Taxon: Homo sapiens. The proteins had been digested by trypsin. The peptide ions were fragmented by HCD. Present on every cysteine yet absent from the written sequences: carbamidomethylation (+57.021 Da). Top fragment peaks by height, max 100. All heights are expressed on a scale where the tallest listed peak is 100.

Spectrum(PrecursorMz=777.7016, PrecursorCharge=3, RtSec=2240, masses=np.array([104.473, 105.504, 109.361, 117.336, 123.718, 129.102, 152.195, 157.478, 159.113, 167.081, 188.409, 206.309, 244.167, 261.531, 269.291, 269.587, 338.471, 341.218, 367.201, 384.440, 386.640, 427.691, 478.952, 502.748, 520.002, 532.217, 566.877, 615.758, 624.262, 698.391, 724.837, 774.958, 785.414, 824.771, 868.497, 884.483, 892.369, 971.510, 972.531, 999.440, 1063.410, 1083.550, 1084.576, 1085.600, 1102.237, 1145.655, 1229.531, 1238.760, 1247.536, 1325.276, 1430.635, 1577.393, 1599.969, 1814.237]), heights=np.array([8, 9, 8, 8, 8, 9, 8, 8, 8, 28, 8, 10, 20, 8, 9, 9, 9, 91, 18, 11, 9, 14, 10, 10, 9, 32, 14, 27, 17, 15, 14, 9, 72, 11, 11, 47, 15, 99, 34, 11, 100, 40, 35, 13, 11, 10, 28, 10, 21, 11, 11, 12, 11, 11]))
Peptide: [Acetyl]-M[Oxidation]ETTHSFGNPSISVSTQQPPK [90%]
Modifications: acetylation on the N-terminus and oxidation on M1
Theoretical neutral mass: 2330.0849 Da
Error: -0.8 ppm
Backbone bonds with an ion: 8 of 20
Organism: Homo sapiens
Observed mass: 2330.083 Da
Order not shown by the fragments: M1-N9, P10-S11, T16-Q18, P20-K21
Marked peaks:
m/z 244.17: y2+
m/z 341.22: y3+
m/z 698.39: y6+
m/z 785.41: y7+
m/z 884.48: y8+
m/z 971.51: y9+
m/z 1063.41: b9+
m/z 532.22: b9++
m/z 624.26: b11++
m/z 129.10: y1-H2O+